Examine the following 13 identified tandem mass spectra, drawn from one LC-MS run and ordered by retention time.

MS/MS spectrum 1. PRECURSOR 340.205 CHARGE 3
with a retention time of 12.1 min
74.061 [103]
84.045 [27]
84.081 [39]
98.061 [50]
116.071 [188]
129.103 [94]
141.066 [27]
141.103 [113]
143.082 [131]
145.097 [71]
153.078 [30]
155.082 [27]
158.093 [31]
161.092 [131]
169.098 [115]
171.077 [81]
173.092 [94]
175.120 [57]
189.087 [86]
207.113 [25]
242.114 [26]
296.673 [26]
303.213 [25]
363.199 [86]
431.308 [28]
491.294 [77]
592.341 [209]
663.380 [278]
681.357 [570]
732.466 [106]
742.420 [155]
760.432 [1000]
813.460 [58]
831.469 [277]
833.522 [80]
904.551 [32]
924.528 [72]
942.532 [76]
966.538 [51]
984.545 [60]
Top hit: NATSTLKKR
Confidence in the match: 90%
Annotation:
- immonium T, 74.061
- immonium K-NH3, 84.081
- a2+, 158.093
- y1+, 175.120
- y2+, 303.213
- y3+, 431.308
- y6+, 732.466
- y7+, 833.522
- y8+, 904.551
Looks chimeric with: STAPATKTSR/3 at m/z 340.52, with b2+ 189.087, y3+ 363.199, y4+ 491.294, y5+ 592.341, y6+ 663.380, y7+ 760.432, y8+ 831.469

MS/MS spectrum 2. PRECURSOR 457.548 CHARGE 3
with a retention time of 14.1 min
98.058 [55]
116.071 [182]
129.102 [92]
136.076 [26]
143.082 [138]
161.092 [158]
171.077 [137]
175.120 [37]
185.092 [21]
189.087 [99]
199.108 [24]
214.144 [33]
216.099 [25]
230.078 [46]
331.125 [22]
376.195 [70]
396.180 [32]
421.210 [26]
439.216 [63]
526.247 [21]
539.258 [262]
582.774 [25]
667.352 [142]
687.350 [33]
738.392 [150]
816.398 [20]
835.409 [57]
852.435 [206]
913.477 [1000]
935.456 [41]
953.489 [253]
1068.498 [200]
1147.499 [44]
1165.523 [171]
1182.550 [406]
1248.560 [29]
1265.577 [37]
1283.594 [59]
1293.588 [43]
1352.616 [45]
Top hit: STNDTNAKYNSR
Confidence in the match: 99%
Annotation:
- immonium Y, 136.076
- a2+, 161.092
- b2-H2O+, 171.077
- y1+, 175.120
- b2+, 189.087
- internal TN, 216.099
- internal ND, 230.078
- internal TND, 331.125
- y3+, 376.195
- y9-NH3++, 526.247
- y4+, 539.258
- y10-H2O++, 582.774
- y5+, 667.352
- y6+, 738.392
- y7-NH3+, 835.409
- y7+, 852.435
- y8+, 953.489
- y9+, 1068.498
- y10-NH3+, 1165.523
- y10+, 1182.550
- y11-H2O+, 1265.577
- y11+, 1283.594

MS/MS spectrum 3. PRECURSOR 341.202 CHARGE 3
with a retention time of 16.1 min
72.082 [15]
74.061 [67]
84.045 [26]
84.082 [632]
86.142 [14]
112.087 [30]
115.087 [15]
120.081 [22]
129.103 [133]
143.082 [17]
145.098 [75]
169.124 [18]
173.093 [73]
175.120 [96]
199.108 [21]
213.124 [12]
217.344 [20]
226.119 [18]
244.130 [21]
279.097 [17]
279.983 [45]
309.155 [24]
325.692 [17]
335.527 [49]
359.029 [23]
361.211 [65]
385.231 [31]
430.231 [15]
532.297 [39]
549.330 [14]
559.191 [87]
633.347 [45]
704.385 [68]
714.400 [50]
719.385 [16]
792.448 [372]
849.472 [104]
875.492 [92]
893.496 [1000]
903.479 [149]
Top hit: KTAATFARR
Confidence in the match: 99%
Annotation:
- immonium T, 74.061
- immonium K-NH3, 84.082
- immonium R-NH3, 112.087
- internal AA-CO, 115.087
- immonium F, 120.081
- internal AA, 143.082
- internal TA-CO, 145.098
- internal TA, 173.093
- y1+, 175.120
- b2-NH3+, 213.124
- internal TAA-H2O, 226.119
- internal TAA, 244.130
- y5++, 325.692
- p-NH3+++, 335.527
- y6++, 361.211
- y3-NH3+, 385.231
- y4-NH3+, 532.297
- y4+, 549.330
- y5-NH3+, 633.347
- y6-NH3+, 704.385
- y7+, 792.448
- y8-H2O+, 875.492
- y8+, 893.496

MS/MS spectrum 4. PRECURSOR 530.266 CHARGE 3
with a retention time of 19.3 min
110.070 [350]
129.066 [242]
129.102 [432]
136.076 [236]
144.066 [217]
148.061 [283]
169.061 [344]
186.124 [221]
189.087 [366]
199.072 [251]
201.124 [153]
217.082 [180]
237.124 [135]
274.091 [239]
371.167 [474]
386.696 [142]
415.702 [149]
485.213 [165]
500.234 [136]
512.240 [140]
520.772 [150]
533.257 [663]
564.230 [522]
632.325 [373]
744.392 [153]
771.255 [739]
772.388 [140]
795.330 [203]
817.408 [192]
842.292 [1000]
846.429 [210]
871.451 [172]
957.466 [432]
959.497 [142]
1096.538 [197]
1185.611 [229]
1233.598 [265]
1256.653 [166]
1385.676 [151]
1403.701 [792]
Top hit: GQGIHHAAGQVGKEAE
Confidence in the match: 99%
Annotation:
- immonium H, 110.070
- y1+, 148.061
- b2-NH3+, 169.061
- b8++, 386.696
- y5+, 533.257
- y6+, 632.325
- a8+, 744.392
- b8+, 772.388
- y8+, 817.408
- b10+, 957.466
- y11+, 1096.538
- y12+, 1233.598
- y14+, 1403.701

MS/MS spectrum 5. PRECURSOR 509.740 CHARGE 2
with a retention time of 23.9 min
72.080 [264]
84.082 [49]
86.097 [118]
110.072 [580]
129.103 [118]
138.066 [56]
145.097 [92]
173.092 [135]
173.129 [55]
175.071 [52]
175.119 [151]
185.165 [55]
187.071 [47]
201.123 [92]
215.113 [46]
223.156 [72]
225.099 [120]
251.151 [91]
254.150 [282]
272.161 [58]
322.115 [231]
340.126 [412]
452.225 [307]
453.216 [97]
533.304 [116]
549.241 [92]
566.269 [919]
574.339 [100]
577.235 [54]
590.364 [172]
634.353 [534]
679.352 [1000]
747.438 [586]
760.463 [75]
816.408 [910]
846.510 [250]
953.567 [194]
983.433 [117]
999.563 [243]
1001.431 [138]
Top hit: DSHLNGYGR
Confidence in the match: 99%
Annotation:
- immonium L/I, 86.097
- immonium H, 110.072
- a2+, 175.071
- y1+, 175.119
- y2-NH3+, 215.113
- internal HL-CO, 223.156
- internal SH, 225.099
- internal HL, 251.151
- b3-H2O+, 322.115
- b3+, 340.126
- y4+, 452.225
- b5-H2O+, 549.241
- y5+, 566.269
- y6+, 679.352
- y7+, 816.408

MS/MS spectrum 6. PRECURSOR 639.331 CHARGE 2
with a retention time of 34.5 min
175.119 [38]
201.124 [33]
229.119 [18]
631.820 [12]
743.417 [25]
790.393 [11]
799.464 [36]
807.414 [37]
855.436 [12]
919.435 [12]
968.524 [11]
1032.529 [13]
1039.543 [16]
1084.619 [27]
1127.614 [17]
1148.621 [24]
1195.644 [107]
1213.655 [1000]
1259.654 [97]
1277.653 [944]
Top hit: EVLETRVM(+15.99)ER
Confidence in the match: 90%
Annotation:
- y1+, 175.119
- a2+, 201.124
- b2+, 229.119
- y6-CH4SO+, 743.417
- y6-NH3+, 790.393
- y6+, 807.414
- y7-NH3+, 919.435
- y8-NH3+, 1032.529
- b9-CH4SO+, 1039.543
- y9+, 1148.621
- p+, 1277.653

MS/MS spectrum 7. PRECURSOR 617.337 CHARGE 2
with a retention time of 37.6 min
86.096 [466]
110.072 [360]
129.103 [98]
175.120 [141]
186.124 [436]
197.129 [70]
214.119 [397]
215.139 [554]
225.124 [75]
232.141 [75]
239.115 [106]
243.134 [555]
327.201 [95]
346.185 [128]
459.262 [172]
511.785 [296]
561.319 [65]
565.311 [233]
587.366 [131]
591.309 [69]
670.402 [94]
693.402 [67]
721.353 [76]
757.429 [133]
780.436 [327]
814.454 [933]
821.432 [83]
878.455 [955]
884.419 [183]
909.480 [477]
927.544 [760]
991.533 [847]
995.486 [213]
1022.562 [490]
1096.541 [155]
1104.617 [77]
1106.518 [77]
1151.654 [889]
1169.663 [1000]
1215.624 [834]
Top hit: ELIGSM(+15.99)KINGR
Confidence in the match: 99%
Annotation:
- immonium L/I, 86.096
- y1+, 175.120
- a2+, 215.139
- b2-H2O+, 225.124
- y2+, 232.141
- b2+, 243.134
- y3+, 346.185
- y4+, 459.262
- y5+, 587.366
- y6-CH4SO+, 670.402
- y7-CH4SO+, 757.429
- y8-CH4SO+, 814.454
- y7+, 821.432
- y8+, 878.455
- y9-CH4SO+, 927.544
- y9+, 991.533
- y10+, 1104.617

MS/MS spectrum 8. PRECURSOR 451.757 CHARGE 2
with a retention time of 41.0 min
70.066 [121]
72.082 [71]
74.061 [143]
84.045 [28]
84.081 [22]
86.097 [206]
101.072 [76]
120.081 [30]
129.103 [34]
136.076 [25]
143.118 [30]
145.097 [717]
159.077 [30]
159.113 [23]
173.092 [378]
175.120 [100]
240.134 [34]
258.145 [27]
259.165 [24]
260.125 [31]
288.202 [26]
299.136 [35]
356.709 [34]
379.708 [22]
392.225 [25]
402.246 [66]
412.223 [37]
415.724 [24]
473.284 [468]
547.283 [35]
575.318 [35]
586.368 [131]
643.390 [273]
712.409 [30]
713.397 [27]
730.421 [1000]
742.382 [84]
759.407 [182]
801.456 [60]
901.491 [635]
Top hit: TASGIANLR
Confidence in the match: 99%
Annotation:
- a1+, 74.061
- immonium L/I, 86.097
- a2+, 145.097
- internal AS, 159.077
- b2+, 173.092
- y1+, 175.120
- internal SGI-H2O, 240.134
- internal SGI, 258.145
- b3+, 260.125
- y2+, 288.202
- b4-H2O+, 299.136
- y7-H2O++, 356.709
- y8-H2O++, 392.225
- y3+, 402.246
- b5-H2O+, 412.223
- y4+, 473.284
- y5+, 586.368
- y6+, 643.390
- y7-H2O+, 712.409
- y7-NH3+, 713.397
- y7+, 730.421
- y8+, 801.456

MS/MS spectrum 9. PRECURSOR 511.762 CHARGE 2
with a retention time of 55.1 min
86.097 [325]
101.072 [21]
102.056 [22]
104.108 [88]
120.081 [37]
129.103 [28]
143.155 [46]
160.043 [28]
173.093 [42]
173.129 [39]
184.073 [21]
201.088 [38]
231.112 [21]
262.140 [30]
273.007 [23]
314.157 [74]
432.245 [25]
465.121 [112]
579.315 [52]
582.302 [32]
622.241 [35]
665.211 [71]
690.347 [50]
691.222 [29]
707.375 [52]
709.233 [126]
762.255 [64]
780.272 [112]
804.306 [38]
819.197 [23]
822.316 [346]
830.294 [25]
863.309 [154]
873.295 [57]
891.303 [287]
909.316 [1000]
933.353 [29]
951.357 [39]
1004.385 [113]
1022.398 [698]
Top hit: DSIQFAVDK
Confidence in the match: 90%
Annotation:
- immonium L/I, 86.097
- immonium Q, 101.072
- immonium F, 120.081
- y1-H2O+, 129.103
- y2+, 262.140
- y4+, 432.245
- y5+, 579.315
- y6-NH3+, 690.347
- y6+, 707.375

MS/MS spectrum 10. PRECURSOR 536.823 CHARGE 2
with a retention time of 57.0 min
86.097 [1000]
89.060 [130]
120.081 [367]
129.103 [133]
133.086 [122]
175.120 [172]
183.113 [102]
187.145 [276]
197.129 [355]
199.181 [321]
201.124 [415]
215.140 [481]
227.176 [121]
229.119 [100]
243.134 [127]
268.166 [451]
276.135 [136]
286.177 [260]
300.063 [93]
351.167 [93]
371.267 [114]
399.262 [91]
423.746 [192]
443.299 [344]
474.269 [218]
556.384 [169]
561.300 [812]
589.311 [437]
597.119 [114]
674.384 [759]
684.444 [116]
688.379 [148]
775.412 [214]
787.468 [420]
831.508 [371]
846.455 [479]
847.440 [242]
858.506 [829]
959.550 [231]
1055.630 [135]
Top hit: ITALISPTTR
Confidence in the match: 99%
Annotation:
- immonium L/I, 86.097
- y1+, 175.120
- internal IS-H2O, 183.113
- a2+, 187.145
- b2-H2O+, 197.129
- internal LI-CO, 199.181
- internal IS, 201.124
- b2+, 215.140
- internal LI, 227.176
- b3-H2O+, 268.166
- b3+, 286.177
- a4+, 371.267
- b4+, 399.262
- y4+, 474.269
- y5+, 561.300
- y6+, 674.384
- y7+, 787.468
- y8+, 858.506
- y9+, 959.550

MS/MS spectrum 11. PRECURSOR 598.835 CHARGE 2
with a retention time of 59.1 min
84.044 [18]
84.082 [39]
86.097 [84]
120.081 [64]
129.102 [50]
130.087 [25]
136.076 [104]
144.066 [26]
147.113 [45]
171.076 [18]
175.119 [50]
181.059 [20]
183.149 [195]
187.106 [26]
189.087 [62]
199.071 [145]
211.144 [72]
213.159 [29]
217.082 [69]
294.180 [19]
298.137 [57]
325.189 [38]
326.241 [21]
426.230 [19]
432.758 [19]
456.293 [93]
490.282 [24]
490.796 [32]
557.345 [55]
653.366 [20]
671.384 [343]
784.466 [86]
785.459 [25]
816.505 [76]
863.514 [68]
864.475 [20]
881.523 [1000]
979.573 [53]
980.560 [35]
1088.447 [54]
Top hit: ESVPINTPLAR
Confidence in the match: 99%
Annotation:
- immonium E-H2O, 84.044
- immonium L/I, 86.097
- y1+, 175.119
- internal PI-CO, 183.149
- internal SV, 187.106
- a2+, 189.087
- b2-H2O+, 199.071
- internal PI, 211.144
- b2+, 217.082
- b3-H2O+, 298.137
- internal PIN, 325.189
- y4+, 456.293
- y9++, 490.796
- y5+, 557.345
- y6+, 671.384
- y7+, 784.466
- y8-H2O+, 863.514
- y8+, 881.523

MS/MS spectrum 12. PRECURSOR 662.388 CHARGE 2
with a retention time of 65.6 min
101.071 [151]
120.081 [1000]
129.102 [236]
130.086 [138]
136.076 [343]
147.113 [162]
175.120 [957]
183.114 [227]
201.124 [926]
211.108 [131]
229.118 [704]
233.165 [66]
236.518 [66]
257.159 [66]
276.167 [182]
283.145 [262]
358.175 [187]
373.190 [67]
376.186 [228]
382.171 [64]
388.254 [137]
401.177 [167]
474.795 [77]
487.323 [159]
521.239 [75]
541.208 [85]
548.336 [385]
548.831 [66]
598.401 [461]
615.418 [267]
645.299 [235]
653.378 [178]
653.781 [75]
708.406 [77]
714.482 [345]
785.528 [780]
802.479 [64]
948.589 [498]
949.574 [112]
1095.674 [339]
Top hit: EVFYAVKVLQK
Confidence in the match: 99%
Annotation:
- immonium Q, 101.071
- immonium F, 120.081
- y1-H2O+, 129.102
- y1-NH3+, 130.086
- immonium Y, 136.076
- y1+, 147.113
- a2+, 201.124
- b2-H2O+, 211.108
- b2+, 229.118
- y2-H2O+, 257.159
- b3-H2O+, 358.175
- b3+, 376.186
- y3+, 388.254
- y8++, 474.795
- y4+, 487.323
- b4-H2O+, 521.239
- y9++, 548.336
- y5-NH3+, 598.401
- y5+, 615.418
- p-H2O++, 653.378
- y6+, 714.482
- y7+, 785.528
- y8+, 948.589

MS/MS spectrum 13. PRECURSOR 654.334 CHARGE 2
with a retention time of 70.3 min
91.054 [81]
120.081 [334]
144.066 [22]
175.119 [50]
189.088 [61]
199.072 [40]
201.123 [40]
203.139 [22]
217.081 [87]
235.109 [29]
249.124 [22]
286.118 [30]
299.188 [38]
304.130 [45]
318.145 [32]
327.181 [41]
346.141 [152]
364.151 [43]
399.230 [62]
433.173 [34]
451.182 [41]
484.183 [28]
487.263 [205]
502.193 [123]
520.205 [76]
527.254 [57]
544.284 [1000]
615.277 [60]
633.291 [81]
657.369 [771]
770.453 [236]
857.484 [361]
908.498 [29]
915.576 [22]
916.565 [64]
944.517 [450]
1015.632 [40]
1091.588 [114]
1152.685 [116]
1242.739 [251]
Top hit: DTFSSILGPQSR
Confidence in the match: 99%
Annotation:
- immonium F, 120.081
- y1+, 175.119
- a2+, 189.088
- b2-H2O+, 199.072
- internal SI, 201.123
- b2+, 217.081
- internal FS, 235.109
- internal TF, 249.124
- b3-H2O+, 346.141
- b3+, 364.151
- b4-H2O+, 433.173
- b4+, 451.182
- y4+, 487.263
- b5-H2O+, 520.205
- y5-NH3+, 527.254
- y5+, 544.284
- b6-H2O+, 633.291
- y6+, 657.369
- y7+, 770.453
- y8+, 857.484
- y9+, 944.517
- y10+, 1091.588

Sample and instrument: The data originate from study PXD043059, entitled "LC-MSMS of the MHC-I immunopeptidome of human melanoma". Taxon: Homo sapiens. Experimental condition: extract: MHC class I immunoprecipitated peptides. Note that the peptides were measured with no protease digestion. The spectra were recorded on orbitrap.